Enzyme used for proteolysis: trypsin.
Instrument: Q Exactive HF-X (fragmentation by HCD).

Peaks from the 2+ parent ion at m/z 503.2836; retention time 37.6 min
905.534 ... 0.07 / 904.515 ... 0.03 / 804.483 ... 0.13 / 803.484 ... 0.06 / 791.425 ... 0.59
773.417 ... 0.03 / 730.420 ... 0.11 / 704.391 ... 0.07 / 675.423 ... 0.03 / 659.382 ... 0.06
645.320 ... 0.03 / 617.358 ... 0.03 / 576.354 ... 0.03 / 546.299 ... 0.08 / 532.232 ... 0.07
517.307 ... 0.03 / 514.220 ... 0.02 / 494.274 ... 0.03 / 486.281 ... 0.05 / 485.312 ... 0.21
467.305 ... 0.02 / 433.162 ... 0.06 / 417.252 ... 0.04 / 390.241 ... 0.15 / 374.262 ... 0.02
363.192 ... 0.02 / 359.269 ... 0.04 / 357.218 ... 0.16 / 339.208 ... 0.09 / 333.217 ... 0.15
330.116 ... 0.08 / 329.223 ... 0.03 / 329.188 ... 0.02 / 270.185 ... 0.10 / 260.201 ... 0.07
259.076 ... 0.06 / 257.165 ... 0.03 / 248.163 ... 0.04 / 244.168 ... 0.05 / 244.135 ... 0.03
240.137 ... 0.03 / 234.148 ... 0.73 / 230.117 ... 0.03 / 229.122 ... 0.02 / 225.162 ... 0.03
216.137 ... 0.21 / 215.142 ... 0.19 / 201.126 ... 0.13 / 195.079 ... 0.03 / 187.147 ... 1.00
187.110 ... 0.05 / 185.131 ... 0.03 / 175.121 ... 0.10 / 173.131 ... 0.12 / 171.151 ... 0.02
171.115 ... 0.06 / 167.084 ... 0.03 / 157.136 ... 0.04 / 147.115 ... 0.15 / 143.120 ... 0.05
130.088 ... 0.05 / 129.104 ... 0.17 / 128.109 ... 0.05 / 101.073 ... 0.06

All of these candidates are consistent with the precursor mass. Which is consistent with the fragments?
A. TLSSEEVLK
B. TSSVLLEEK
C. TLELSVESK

Choose A, TLSSEEVLK.

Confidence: confident, 99%
Peak assignments:
y1-18: 129.104
y1-17: 130.088
y1: 147.115
a2: 187.147
b2: 215.142
y2: 260.201
y3: 359.269
int(SSEE): 433.162
p-18(2+): 494.274
y5: 617.358
y6: 704.391
y7-18: 773.417
y7: 791.425
y8: 904.515